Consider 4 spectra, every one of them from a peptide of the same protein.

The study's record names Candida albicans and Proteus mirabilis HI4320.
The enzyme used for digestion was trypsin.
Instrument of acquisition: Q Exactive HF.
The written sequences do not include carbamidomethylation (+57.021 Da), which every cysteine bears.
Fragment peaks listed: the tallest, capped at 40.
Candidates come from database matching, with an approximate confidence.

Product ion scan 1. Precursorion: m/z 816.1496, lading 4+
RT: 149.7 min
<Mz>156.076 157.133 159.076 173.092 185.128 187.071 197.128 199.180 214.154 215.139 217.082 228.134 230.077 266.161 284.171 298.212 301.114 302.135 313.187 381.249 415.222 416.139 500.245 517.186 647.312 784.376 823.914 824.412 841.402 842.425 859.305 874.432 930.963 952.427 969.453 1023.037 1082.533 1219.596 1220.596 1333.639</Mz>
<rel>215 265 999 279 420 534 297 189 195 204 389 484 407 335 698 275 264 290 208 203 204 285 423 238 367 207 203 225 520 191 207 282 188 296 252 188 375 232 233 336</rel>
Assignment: DANDTGSSEVQIALLTAEINHLQGHFSEHK - 99%
Fragment assignments: 157.133 (int(IA-CO)) | 159.076 (a2) | 173.092 (int(TA)) | 185.128 (int(IA)) | 187.071 (b2) | 197.128 (int(LT-H2O)) | 215.139 (int(LT)) | 217.082 (int(DT)) | 228.134 (int(VQ)) | 230.077 (int(ND)) | 266.161 (y2-H2O) | 284.171 (y2) | 298.212 (int(IAL)) | 301.114 (b3) | 302.135 (int(TAE)) | 313.187 (int(QIA)) | 416.139 (b4) | 500.245 (y4) | 517.186 (b5) | 647.312 (y5) | 784.376 (y6) | 823.914 (y14^2+) | 824.412 (y14^2+ isotope) | 841.402 (y7) | 859.305 (b9-H2O) | 874.432 (y15^2+) | 930.963 (y16^2+) | 952.427 (y8-NH3) | 969.453 (y8) | 1023.037 (y18^2+) | 1082.533 (y9) | 1219.596 (y10) | 1220.596 (y10 isotope) | 1333.639 (y11)

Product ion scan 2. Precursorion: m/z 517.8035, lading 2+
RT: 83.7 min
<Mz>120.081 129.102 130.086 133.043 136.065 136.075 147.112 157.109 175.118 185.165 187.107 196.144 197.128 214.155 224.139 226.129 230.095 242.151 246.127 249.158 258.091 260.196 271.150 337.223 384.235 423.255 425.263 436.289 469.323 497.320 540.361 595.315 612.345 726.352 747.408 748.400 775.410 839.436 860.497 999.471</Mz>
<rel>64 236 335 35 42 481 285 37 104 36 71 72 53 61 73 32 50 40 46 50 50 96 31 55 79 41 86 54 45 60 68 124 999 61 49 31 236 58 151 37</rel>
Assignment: RNLLDYLK - 99%
Fragment assignments: 129.102 (y1-H2O) | 130.086 (y1-NH3) | 136.075 (immonium Y) | 147.112 (y1) | 260.196 (y2) | 271.150 (b2) | 384.235 (b3) | 423.255 (y3) | 469.323 (a4) | 497.320 (b4) | 595.315 (b5-NH3) | 612.345 (b5) | 747.408 (a6) | 775.410 (b6) | 860.497 (y7-H2O)
Probable second peptide in the scan: QLIVPCLGEDHIR [z=3] - 175.118 (y1) | 242.151 (b2) | 425.263 (y3) | 726.352 (y6) | 839.436 (y7) | 999.471 (y8)

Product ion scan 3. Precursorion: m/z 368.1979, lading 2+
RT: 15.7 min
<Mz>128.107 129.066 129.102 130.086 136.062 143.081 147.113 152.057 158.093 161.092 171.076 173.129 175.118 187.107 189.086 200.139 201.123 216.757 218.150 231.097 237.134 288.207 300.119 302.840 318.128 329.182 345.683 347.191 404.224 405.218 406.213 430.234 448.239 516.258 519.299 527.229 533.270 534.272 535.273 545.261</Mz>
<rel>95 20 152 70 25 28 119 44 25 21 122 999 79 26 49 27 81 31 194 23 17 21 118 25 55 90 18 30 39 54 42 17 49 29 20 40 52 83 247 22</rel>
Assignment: SLSTEAK - 99%
Fragment assignments: 129.102 (y1-H2O) | 130.086 (y1-NH3) | 147.113 (y1) | 161.092 (int(ST-CO)) | 171.076 (int(ST-H2O)) | 173.129 (a2) | 189.086 (int(ST)) | 200.139 (y2-H2O) | 201.123 (b2) | 218.150 (y2) | 231.097 (int(TE)) | 300.119 (int(STE-H2O)) | 318.128 (int(STE)) | 329.182 (y3-H2O) | 347.191 (y3) | 430.234 (y4-H2O) | 448.239 (y4) | 535.273 (y5)

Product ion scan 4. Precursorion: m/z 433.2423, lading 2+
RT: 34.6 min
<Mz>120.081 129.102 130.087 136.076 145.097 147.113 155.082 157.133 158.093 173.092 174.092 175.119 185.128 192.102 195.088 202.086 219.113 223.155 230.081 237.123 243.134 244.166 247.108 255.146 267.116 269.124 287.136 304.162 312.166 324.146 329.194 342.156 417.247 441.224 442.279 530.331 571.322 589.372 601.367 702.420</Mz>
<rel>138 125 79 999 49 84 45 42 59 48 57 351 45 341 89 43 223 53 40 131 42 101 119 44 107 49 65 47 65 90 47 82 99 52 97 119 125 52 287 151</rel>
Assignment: YTALIER - 99%
Fragment assignments: 136.076 (immonium Y) | 145.097 (int(TA-CO)) | 155.082 (int(TA-H2O)) | 157.133 (int(AL-CO)) | 158.093 (y1-NH3) | 173.092 (int(TA)) | 175.119 (y1) | 185.128 (int(AL)) | 237.123 (a2) | 243.134 (int(IE)) | 247.108 (b2-H2O) | 287.136 (y2-NH3) | 304.162 (y2) | 417.247 (y3) | 530.331 (y4) | 601.367 (y5) | 702.420 (y6)

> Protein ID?
Small ribosomal subunit protein uS15 (rpsO, B4F2C2, Proteus mirabilis).

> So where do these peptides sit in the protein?
SLSTEAK (2-8), DANDTGSSEVQIALLTAEINHLQGHFSEHK (18-47), RNLLDYLK (64-71), YTALIER (78-84).

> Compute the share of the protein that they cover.
That is 52 of 89 residues, so 58%.